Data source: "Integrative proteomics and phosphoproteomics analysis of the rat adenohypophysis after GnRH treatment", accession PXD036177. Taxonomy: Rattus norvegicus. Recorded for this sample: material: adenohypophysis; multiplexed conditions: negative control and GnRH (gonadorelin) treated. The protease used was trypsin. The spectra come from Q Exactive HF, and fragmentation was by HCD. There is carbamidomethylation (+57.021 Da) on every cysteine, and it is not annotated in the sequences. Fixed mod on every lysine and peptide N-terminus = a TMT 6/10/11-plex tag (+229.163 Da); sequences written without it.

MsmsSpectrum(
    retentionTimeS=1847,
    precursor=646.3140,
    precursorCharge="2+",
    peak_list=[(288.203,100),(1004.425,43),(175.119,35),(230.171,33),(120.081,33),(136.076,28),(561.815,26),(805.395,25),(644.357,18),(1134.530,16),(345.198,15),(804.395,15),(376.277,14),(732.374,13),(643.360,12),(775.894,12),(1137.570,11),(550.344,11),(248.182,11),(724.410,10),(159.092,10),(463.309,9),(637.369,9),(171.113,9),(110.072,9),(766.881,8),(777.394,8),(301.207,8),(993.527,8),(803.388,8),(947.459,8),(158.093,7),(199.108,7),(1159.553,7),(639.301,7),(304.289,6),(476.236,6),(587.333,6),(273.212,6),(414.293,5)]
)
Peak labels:
175.119 → y1
288.203 → y2
345.198 → b1
476.236 → b2
639.301 → b3
1004.425 → b6
158.093 → y1-NH3
136.076 → imm(Y)
230.171 → cleaved tag
Suggested sequence: DMYSYDIR
Confidence in the match: 99%
Competing matches: none in contention
PTMs: only the fixed ones
Calculated mass: 1290.6117 Da
Backbone bonds with an ion: 5 of 7
From protein: Sarcosine dehydrogenase, mitochondrial (Sardh, Q64380)
Order not shown by the fragments: S4-D6